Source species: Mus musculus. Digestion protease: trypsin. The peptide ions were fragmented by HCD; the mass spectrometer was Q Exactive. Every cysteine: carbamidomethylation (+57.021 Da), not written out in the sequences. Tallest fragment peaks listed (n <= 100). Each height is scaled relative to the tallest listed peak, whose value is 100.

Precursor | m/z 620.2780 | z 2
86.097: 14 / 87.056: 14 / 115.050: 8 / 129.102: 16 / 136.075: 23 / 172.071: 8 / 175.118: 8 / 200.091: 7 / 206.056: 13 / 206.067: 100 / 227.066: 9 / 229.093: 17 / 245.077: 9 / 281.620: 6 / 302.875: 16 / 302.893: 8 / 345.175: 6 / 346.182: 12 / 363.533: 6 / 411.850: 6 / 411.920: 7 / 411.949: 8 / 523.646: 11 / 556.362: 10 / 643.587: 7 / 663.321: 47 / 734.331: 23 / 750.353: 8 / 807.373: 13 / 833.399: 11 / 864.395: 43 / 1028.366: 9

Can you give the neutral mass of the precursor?
1238.541 Da, from (m/z − 1.00728) × 2.

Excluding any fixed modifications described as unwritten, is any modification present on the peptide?
The answer is no.

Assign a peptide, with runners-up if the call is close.
GGNFGGSPGYGGGR
How sure: 99%
Could also be: none

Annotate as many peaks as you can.
87.056 a2
115.050 b2
136.075 immonium Y
172.071 GGG internal
175.118 y1
229.093 b3
346.182 y4
663.321 y7
750.353 y8
807.373 y9
864.395 y10

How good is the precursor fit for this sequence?
Theory gives m/z 620.2787; the error is then -1.1 ppm.

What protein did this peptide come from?
Heterogeneous nuclear ribonucleoproteins A2/B1 (Hnrnpa2b1, O88569), residues 253 to 266.